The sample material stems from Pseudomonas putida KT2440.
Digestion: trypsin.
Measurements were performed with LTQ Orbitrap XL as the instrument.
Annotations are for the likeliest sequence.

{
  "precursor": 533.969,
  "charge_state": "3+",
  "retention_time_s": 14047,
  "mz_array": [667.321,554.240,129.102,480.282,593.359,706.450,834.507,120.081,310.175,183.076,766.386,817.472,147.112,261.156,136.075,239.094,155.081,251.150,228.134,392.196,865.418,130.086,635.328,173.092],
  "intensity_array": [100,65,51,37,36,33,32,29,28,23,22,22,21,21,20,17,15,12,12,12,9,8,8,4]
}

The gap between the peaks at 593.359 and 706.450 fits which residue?
Spacing 113.091 -> leucine or isoleucine (L/I), residue mass 113.084.

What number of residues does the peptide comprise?
Residue count: 14.

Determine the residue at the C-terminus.
K (lysine).

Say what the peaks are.
147.112: y1 +K
310.175: y2 +Y
480.282: y4 +GL
593.359: y5 +L
706.450: y6 +L
834.507: y7 +Q
251.150: b2 +HL
554.240: b5 +N[Deamidated]GM
667.321: b6 +L
766.386: b7 +V
129.102: y1-H2O
130.086: y1-NH3
817.472: y7-NH3
228.134: int VQ
136.075: Y immonium

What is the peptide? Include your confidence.
* HLN[Deamidated]GMLVQLLGLYK	highly likely

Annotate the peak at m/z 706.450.
m/z 706.450: y6, the last 6 residues (LLGLYK), charge 1+.

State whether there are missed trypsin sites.
None.

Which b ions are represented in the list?
b2, b5, b6 and b7.

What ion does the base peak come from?
The m/z 667.321 peak is b6, meaning the first 6 residues (HLNGML), charge 1+.